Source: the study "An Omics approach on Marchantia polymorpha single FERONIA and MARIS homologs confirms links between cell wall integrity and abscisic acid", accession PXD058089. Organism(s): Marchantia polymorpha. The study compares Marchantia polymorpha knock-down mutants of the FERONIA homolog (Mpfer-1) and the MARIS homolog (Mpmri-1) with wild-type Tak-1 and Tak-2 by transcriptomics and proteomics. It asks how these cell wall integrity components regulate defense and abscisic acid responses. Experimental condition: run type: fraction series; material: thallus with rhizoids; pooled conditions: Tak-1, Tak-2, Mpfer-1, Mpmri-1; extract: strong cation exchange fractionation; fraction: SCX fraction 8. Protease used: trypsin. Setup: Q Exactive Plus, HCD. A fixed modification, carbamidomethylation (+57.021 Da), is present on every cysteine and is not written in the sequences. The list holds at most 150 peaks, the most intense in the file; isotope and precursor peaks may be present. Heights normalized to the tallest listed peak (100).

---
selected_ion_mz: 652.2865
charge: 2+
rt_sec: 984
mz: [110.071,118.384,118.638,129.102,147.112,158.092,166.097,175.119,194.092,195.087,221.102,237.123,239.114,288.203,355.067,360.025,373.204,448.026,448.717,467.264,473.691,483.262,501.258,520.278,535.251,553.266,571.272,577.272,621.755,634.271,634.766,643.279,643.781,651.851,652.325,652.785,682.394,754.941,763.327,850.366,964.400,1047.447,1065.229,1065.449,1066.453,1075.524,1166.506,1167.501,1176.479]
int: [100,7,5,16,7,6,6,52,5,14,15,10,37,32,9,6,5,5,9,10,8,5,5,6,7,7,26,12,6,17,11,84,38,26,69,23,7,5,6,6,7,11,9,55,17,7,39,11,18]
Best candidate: HTTNSGESWER
Confidence: very strong, 99%
Runners-up: none found
Formula: C53H78N18O21
Explained intensity: 55%
Protein's organism: Marchantia polymorpha
Precursor neutral mass: 1302.558 Da
Peptide ends: one end was not made by the enzyme
Order not shown by the fragments: G6-E7, S8-E10
Identified fragments: 110.071 immonium H | 158.092 y1-NH3+ | 175.119 y1+ | 221.102 b2-H2O+ | 239.114 b2+ | 577.272 y4+ | 643.279 p-H2O++ | 643.781 p-H2O++ isotope | 763.327 y6+ | 850.366 y7+ | 964.400 y8+ | 1047.447 y9-H2O+ | 1065.449 y9+ | 1066.453 y9+ isotope | 1166.506 y10+ | 1167.501 y10+ isotope